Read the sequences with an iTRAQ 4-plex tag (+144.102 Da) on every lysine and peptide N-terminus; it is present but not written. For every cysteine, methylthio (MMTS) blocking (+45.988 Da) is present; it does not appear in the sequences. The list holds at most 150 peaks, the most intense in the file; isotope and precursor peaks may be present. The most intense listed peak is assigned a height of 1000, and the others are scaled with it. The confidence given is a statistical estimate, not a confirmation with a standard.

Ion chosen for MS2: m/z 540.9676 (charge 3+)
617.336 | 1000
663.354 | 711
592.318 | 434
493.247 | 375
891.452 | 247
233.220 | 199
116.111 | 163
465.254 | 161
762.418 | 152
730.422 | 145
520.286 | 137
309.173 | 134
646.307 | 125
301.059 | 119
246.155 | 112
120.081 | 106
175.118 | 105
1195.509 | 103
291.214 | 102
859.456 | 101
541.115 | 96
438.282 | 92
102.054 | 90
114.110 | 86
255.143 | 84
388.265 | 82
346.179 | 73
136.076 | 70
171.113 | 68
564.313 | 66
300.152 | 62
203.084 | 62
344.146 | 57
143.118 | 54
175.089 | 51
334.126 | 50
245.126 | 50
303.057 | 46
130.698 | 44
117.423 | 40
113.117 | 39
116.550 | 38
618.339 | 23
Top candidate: GSGFVAVEIPFTPR
Match confidence: confident, 99%
Calculated monoisotopic mass: 1619.8793 Da | Share of listed intensity explained: 74% | Residues whose order the peaks leave open: G1-G3, F11-P13
Peak identities: imm(E) (102.05), tag reporter (114.11), tag reporter (116.11), imm(F) (120.08), internal VA-28 (143.12), internal VA (171.11), y1 (175.12), internal PF (245.13), y2-17 (255.14), internal AVE (300.15), y5^2+ (309.17), b3 (346.18), a4 (465.25), b4 (493.25), y4 (520.29), b5 (592.32), y5 (617.34), y5 isotope (618.34), b6 (663.35), y6 (730.42), b7 (762.42), y7 (859.46), b8 (891.45)

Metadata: The study's record names Triticum aestivum and Triticum turgidum subsp. durum. The protease here was trypsin. The instrument used was Q Exactive HF.